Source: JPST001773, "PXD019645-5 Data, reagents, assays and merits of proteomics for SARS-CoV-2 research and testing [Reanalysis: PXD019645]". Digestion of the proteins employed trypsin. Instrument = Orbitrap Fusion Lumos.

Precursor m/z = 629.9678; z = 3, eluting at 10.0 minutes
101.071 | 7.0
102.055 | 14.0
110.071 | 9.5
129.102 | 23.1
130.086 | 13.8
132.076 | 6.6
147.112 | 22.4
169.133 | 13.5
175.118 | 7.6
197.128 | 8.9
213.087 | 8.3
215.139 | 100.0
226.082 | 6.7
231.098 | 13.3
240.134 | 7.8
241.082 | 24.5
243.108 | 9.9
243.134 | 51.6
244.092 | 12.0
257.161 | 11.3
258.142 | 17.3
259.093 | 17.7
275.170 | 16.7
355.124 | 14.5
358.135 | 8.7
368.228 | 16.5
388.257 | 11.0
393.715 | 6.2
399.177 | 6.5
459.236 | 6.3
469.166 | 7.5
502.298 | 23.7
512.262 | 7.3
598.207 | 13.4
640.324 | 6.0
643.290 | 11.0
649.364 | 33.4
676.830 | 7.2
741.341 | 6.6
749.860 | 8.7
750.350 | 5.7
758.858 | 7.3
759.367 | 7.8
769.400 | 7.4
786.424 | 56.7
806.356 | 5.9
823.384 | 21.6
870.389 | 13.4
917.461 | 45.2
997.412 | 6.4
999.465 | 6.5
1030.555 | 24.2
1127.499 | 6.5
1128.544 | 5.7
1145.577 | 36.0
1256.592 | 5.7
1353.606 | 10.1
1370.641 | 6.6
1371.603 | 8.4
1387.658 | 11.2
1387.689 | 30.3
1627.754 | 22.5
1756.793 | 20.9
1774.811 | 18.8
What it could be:
* IEEENQDLMHFNLQK - 0.99
Calculated mass: 1886.8833 Da | Precursor mass error: -0.9 ppm | Backbone bonds with an ion: 13 of 14 | Neutral mass: 1886.882 Da | Residues whose order the peaks leave open: N5-Q6
Fragment annotation: 101.07 [imm(Q)]; 102.06 [imm(E)]; 110.07 [imm(H)]; 129.10 [y1-H2O]; 130.09 [y1-NH3]; 147.11 [y1]; 215.14 [a2]; 226.08 [internal EN-H2O]; 231.10 [internal EE-CO]; 241.08 [internal EE-H2O]; 243.11 [internal NQ]; 243.13 [b2]; 244.09 [internal EN]; 257.16 [y2-H2O]; 258.14 [y2-NH3]; 259.09 [internal EE]; 275.17 [y2]; 358.14 [internal NQD]; 388.26 [y3]; 393.72 [y6^2]; 399.18 [internal HFN]; 459.24 [y7^2]; 502.30 [y4]; 512.26 [internal HFNL]; 649.36 [y5]; 749.86 [y12-H2O^2]; 750.35 [y12-NH3^2]; 758.86 [y12^2]; 769.40 [y6-NH3]; 786.42 [y6]; 823.38 [y13^2]; 917.46 [y7]; 1030.56 [y8]; 1128.54 [y9-NH3]; 1145.58 [y9]; 1256.59 [y10-NH3]; 1370.64 [y11-NH3]; 1387.69 [y11]; 1627.75 [y13-H2O]; 1756.79 [y14-H2O]; 1774.81 [y14]